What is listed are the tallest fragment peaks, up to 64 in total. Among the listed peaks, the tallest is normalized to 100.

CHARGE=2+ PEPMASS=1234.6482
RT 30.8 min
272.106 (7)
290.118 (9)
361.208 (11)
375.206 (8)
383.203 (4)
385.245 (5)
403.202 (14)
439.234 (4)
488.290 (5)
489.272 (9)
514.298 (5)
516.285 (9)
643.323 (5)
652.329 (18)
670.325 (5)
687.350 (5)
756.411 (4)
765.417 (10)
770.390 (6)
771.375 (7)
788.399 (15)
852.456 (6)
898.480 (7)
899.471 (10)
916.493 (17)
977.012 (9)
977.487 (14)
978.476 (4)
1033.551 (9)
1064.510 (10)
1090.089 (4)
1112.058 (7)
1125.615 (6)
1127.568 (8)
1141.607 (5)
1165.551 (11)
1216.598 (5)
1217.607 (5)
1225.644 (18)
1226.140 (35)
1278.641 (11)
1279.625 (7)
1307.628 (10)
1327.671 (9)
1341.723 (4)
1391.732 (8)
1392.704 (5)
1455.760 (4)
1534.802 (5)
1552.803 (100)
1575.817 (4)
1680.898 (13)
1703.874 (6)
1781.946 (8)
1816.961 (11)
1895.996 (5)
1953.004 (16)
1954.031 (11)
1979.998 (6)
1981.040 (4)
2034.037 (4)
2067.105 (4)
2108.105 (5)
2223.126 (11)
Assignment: MSALLGNTKPGASLSFQLYQDVK [99%]
Modifications: none
Theoretical neutral mass: 2467.2781 Da
Precursor mass error: +1.5 ppm
Matched intensity: 78%
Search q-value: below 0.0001
Order not fixed by the main ion series: M1-S2, G11-A12, S13-L14, S15-F16, V22-K23
Identified fragments: 361.208 (y(3)), 489.272 (y(4)), 652.329 (y(5)), 765.417 (y(6)), 1127.568 (y(9)), 1327.671 (y(11)), 1455.760 (y(13)), 1552.803 (y(14)), 1680.898 (y(15)), 1781.946 (y(16)), 1895.996 (y(17)), 1953.004 (y(18)), 977.012 (y(18)++), 1033.551 (y(19)++), 1090.089 (y(20)++), 1125.615 (y(21)++), 290.118 (b(3)), 403.202 (b(4)), 516.285 (b(5)), 687.350 (b(7)), 788.399 (b(8)), 916.493 (b(9)), 1141.607 (b(12)), 1341.723 (b(14)), 1575.817 (b(16)), 1703.874 (b(17)), 852.456 (b(17)++), 1816.961 (b(18)), 1979.998 (b(19)), 2108.105 (b(20)), 2223.126 (b(21)), 1112.058 (b(21)++), 1534.802 (y(14)-H2O), 272.106 (b(3)-H2O), 670.325 (b(7)-NH3), 770.390 (b(8)-H2O), 771.375 (b(8)-NH3), 898.480 (b(9)-H2O), 899.471 (b(9)-NH3), 375.206 (a(4)), 488.290 (a(5)), 1225.644 (p-H2O++), 1226.140 (p-NH3++), 385.245 (internal-SALL)

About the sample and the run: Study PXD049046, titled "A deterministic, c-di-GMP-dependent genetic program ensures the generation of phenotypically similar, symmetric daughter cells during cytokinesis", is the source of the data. Sampled organism(s): Myxococcus xanthus. Protease: trypsin. MS2 spectra: HCD, acquired on Orbitrap Exploris 480.